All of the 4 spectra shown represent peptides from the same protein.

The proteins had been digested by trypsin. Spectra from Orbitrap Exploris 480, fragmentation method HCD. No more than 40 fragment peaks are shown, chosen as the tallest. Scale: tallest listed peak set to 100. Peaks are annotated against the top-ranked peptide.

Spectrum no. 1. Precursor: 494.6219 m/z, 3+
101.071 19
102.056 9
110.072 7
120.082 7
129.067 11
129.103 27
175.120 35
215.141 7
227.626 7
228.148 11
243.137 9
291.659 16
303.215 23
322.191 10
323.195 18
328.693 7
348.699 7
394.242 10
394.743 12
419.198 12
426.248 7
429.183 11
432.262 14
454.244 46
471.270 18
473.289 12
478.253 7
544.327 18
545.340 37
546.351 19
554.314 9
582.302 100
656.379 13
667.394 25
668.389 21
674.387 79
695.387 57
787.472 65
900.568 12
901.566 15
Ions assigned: 582.302: b5+; 674.387: y5+; 787.472: y6+; 695.387: b6+; 454.244: b4+; 545.340: y4+; 175.120: y1+; 667.394: a6+; 303.215: y2+; 101.071: immonium Q; 291.659: b5++; 432.262: y3+; 656.379: y5-H2O+; 900.568: y7+; 228.148: b2+; 394.242: y6++; 102.056: immonium E; 243.137: int. IE; 426.248: a4+; 215.141: int. IE-CO; 328.693: y5-H2O++; 227.626: b4++
Match: RAPEQIIELEKR - firm, 99%

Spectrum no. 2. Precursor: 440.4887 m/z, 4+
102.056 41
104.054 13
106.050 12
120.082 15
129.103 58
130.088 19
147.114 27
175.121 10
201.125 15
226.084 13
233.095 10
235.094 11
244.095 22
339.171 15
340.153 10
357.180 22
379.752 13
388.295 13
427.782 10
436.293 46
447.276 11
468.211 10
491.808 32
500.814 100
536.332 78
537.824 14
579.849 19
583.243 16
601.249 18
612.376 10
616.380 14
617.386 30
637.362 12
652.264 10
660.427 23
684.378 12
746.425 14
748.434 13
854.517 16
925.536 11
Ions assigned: 500.814: y8++; 536.332: y9++; 129.103: y1-H2O+; 436.293: y7++; 102.056: immonium E; 491.808: y8-H2O++; 147.114: y1+; 357.180: b3+; 244.095: b2+; 130.088: y1-NH3+; 579.849: y10++; 601.249: b5+; 583.243: b5-H2O+; 339.171: b3-H2O+; 379.752: y6++; 388.295: y3+; 226.084: b2-H2O+; 637.362: y11++; 468.211: b4-H2O+; 340.153: b3-NH3+; 427.782: y7-NH3++
Match: QDIEDSAELVRDKLK - firm, 99%

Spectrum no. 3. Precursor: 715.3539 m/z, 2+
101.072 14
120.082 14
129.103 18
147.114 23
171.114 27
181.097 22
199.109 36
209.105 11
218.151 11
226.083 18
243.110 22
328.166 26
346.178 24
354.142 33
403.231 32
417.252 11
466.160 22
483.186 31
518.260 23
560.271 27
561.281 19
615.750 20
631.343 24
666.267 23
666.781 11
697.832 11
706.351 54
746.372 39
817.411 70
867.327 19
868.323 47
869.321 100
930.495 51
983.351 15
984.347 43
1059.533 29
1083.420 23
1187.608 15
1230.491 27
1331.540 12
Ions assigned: 817.411: y8+; 706.351: p-H2O++; 930.495: y9+; 746.372: y7+; 354.142: b3-NH3+; 403.231: y4+; 483.186: b4-NH3+; 1059.533: y10+; 631.343: y6+; 147.114: y1+; 518.260: y5+; 243.110: b2+; 129.103: y1-H2O+; 226.083: b2-NH3+; 1187.608: y11+; 101.072: a1+; 218.151: y2+
Match: QNQELADIDGQAK - firm, 99%

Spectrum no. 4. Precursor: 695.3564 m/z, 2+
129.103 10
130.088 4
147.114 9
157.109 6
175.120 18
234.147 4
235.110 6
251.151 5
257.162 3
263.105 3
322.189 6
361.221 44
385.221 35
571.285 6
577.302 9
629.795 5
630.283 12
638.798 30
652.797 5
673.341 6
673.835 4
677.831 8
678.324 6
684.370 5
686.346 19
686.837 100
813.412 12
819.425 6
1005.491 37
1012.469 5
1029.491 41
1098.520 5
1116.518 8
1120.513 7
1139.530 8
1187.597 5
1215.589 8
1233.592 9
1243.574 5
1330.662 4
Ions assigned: 686.837: p-NH3++; 361.221: y3+; 1029.491: b9+; 1005.491: y9+; 385.221: b3+; 686.346: p-H2O++; 175.120: y1+; 813.412: b7+; 577.302: y5+; 1233.592: y11+; 1215.589: b11+; 1116.518: b10+; 1120.513: y10+; 157.109: y1-H2O+; 819.425: y7+; 571.285: b5+; 1012.469: b9-NH3+; 1187.597: a11+; 684.370: b6+; 1098.520: b10-H2O+; 257.162: y2-NH3+
Match: RLDGEIETDSVR - firm, 99%

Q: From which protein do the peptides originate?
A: Uncharacterized protein (C3Y92_08095, A0A4V0YQR2, Solidesulfovibrio carbinolicus).

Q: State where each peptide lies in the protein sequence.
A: RAPEQIIELEKR (28-39), QDIEDSAELVRDKLK (41-55), RLDGEIETDSVR (63-74), QNQELADIDGQAK (122-134).

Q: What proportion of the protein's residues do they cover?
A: Of 253 residues, they cover 52 (21%).